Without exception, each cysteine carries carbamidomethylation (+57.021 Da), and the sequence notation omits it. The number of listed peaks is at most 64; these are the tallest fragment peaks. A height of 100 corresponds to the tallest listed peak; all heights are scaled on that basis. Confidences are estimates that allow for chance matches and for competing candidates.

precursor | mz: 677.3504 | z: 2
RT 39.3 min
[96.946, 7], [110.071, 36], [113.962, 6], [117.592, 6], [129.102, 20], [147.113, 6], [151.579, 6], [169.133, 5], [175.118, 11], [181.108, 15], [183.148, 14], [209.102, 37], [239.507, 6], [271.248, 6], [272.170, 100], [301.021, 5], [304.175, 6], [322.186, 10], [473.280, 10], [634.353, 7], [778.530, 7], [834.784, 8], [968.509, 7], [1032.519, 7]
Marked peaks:
| m/z | ion |
|---|---|
| 110.07 | imm. H |
| 175.12 | y1 |
| 181.11 | a2 |
| 209.10 | b2 |
| 272.17 | y2 |
| 304.18 | b3-18 |
| 322.19 | b3 |
| 968.51 | y10-64 |
Proposed peptide: HAIASLGM[+15.9949]IGDPR (confidence 0.90)
Formula: C57H96N18O18S | Matched intensity: 64% | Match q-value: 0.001 | Species: Nitrospira moscoviensis

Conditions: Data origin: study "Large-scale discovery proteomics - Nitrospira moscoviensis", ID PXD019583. Sample origin: Nitrospira moscoviensis. Experimental condition: run type: fraction series; strain: M-1; genome: NZ_CP011801.1; material: cells; medium: NOB mineral salts medium with nitrite; setting: membrane bioreactor, steady state; extract: soluble protein fraction, high pH reversed-phase fractionated; fraction: high pH fraction 5. The digesting enzyme was trypsin. Instrument | Q Exactive.